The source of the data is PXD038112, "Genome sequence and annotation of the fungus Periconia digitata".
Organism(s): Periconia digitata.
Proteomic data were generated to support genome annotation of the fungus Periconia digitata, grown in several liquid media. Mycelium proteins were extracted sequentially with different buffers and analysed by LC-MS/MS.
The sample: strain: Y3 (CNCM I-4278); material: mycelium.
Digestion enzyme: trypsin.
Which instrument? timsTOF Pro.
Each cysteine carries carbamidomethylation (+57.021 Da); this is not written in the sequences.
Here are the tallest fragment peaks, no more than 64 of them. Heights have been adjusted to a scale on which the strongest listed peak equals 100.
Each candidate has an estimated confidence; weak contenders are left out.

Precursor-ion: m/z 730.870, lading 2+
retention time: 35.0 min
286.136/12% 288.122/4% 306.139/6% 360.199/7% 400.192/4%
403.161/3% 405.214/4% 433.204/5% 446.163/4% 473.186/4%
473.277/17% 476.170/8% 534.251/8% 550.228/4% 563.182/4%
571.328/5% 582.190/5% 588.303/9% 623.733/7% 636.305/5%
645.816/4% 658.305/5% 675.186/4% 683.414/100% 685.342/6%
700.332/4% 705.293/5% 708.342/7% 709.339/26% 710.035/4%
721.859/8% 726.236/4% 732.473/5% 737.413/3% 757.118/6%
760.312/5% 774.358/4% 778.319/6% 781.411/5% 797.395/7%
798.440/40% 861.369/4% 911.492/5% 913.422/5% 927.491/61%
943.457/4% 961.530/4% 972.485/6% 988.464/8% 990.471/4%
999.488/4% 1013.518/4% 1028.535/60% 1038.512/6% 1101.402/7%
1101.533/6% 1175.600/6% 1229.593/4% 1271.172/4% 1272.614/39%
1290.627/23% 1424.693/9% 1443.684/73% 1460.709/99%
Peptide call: GIDFTEDPLLQGR
Posterior probability: 99%
Next best: none
Mods: none; Chemical formula: C64H101N17O22; Calculated mass: 1459.7307 Da; Bond coverage: 9 of 12; Order not fixed by the main ion series: G1-I2, P8-L9, G12-R13
Annotated peaks:
286.136/12%(b3+) 288.122/4%(unassigned) 306.139/6%(unassigned) 360.199/7%(y3+) 400.192/4%(unassigned)
403.161/3%(unassigned) 405.214/4%(unassigned) 433.204/5%(b4+) 446.163/4%(unassigned) 473.186/4%(unassigned)
473.277/17%(y4+) 476.170/8%(unassigned) 534.251/8%(b5+) 550.228/4%(unassigned) 563.182/4%(unassigned)
571.328/5%(unassigned) 582.190/5%(unassigned) 588.303/9%(y10++) 623.733/7%(unassigned) 636.305/5%(unassigned)
645.816/4%(y11++) 658.305/5%(unassigned) 675.186/4%(unassigned) 683.414/100%(y6+) 685.342/6%(unassigned)
700.332/4%(unassigned) 705.293/5%(unassigned) 708.342/7%(unassigned) 709.339/26%(unassigned) 710.035/4%(unassigned)
721.859/8%(parent-H2O++) 726.236/4%(unassigned) 732.473/5%(unassigned) 737.413/3%(unassigned) 757.118/6%(unassigned)
760.312/5%(b7-H2O+) 774.358/4%(unassigned) 778.319/6%(b7+) 781.411/5%(y7-NH3+) 797.395/7%(unassigned)
798.440/40%(y7+) 861.369/4%(unassigned) 911.492/5%(unassigned) 913.422/5%(unassigned) 927.491/61%(y8+)
943.457/4%(unassigned) 961.530/4%(unassigned) 972.485/6%(unassigned) 988.464/8%(b9+) 990.471/4%(unassigned)
999.488/4%(unassigned) 1013.518/4%(unassigned) 1028.535/60%(y9+) 1038.512/6%(unassigned) 1101.402/7%(unassigned)
1101.533/6%(b10+) 1175.600/6%(y10+) 1229.593/4%(b11+) 1271.172/4%(unassigned) 1272.614/39%(y11-H2O+)
1290.627/23%(y11+) 1424.693/9%(unassigned) 1443.684/73%(unassigned) 1460.709/99%(unassigned)